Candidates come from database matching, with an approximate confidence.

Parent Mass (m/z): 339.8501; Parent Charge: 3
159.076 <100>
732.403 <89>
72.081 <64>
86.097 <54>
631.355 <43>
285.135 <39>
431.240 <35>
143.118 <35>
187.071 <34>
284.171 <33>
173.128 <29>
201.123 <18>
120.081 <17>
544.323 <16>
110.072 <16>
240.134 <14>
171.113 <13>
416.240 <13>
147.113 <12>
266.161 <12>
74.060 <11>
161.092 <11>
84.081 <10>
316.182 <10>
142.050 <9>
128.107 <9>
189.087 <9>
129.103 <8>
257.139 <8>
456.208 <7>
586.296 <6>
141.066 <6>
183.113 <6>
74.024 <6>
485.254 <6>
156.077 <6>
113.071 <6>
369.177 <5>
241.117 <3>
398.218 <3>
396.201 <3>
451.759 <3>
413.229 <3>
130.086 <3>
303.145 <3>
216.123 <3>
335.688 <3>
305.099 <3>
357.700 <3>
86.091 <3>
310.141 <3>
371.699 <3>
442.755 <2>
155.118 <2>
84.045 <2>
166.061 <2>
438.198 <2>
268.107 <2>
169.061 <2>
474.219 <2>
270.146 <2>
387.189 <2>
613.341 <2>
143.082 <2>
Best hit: N(+0.98)AVTSIFHK
Estimated probability: 0.99
Modifications: deamidation on N1; Formula: C46H72N12O14; Precursor error: -0.6 ppm; Bond coverage: 8 of 8; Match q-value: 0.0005
Peak annotations: {"y1": 147.113, "y1^2": 74.060, "y2": 284.171, "y3": 431.240, "y3^2": 216.123, "y4": 544.323, "y5": 631.355, "y5^2": 316.182, "y6": 732.403, "y7^2": 416.240, "y8^2": 451.759, "b2": 187.071, "b4": 387.189, "b5": 474.219, "y1-H2O": 129.103, "y1-NH3": 130.086, "y2-H2O": 266.161, "y3-H2O": 413.229, "y5-H2O": 613.341, "y6-H2O^2": 357.700, "y8-H2O^2": 442.755, "b2-H2O": 169.061, "b4-H2O": 369.177, "b5-H2O": 456.208, "a2": 159.076, "internal AV-CO": 143.118, "internal TS-CO": 161.092, "internal AV": 171.113, "internal VT-CO": 173.128, "internal VT-H2O": 183.113, "internal TS": 189.087, "internal VT": 201.123, "internal FH-CO": 257.139, "internal FH": 285.135, "internal IFH": 398.218, "internal SIFH": 485.254, "V immonium": 72.081, "K-NH3 immonium": 84.081, "L/I immonium": 86.097, "H immonium": 110.072, "F immonium": 120.081}

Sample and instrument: The analysed material came from Arabidopsis thaliana. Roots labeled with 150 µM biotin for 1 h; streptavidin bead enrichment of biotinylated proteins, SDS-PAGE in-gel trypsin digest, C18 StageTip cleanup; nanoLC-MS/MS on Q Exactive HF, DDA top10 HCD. Conditions of this sample: strain: Col-0; material: root; treatment: biotin 150 µM, 1 h; extract: streptavidin pull-down of biotinylated proteins. enzyme=trypsin. MS used: Q Exactive HF. Charge deconvolution was applied to those fragments whose charge was readable.